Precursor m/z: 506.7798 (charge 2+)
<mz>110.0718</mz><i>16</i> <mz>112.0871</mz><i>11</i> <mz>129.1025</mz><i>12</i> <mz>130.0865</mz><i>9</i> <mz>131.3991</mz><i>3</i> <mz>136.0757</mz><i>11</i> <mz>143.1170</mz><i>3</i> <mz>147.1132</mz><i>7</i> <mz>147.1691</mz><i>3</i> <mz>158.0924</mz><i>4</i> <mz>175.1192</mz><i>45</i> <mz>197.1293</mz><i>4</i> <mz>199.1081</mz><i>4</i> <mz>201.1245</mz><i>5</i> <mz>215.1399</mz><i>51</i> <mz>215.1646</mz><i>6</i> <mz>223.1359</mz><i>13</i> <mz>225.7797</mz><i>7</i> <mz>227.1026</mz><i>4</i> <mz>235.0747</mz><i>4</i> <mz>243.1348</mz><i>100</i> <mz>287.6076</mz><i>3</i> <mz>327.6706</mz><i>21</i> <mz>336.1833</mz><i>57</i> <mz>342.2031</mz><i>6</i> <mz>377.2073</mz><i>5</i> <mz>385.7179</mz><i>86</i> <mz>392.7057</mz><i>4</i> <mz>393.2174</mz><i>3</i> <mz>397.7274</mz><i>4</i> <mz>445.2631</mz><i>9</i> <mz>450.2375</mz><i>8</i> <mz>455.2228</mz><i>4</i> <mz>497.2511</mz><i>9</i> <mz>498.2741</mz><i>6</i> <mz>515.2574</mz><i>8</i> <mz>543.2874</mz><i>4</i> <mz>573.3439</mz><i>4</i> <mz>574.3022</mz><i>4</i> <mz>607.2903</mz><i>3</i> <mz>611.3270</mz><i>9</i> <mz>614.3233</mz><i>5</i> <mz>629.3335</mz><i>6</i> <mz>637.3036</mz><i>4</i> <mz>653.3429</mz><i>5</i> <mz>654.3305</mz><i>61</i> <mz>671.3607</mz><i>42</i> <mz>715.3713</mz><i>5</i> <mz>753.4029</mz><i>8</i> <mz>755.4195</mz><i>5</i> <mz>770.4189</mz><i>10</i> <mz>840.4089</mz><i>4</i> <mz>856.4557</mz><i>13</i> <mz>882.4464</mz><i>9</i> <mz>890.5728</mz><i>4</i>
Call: LEVPENRR (very high)
Modifications: none
Theoretical neutral mass: 1011.5461 Da
Precursor mass error: -1.1 ppm
Explained intensity: 75%
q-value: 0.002
Neutral mass: 1011.545 Da
Order not shown by the fragments: N6-R7
Interpreted peaks:
ion	m/z
b2	243.1348
y6++	385.7179
y5-NH3	654.3305
y5++	336.1833
a2	215.1399
y1	175.1192
y5	671.3607
y5-NH3++	327.6706
immonium R-NH3	112.0871
y6	770.4189
y3	445.2631
PENR internal	497.2511
y7-NH3	882.4464
y6-NH3	753.4029
y7++	450.2375
p-NH3++	498.2741
b3	342.2031
y6-NH3++	377.2073
y5-H2O	653.3429
VP internal	197.1293
y4	574.3022
PE internal	227.1026
PE-CO internal	199.1081
y1-NH3	158.0924

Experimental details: The enzyme used for digestion was trypsin. The spectra were recorded with HCD fragmentation.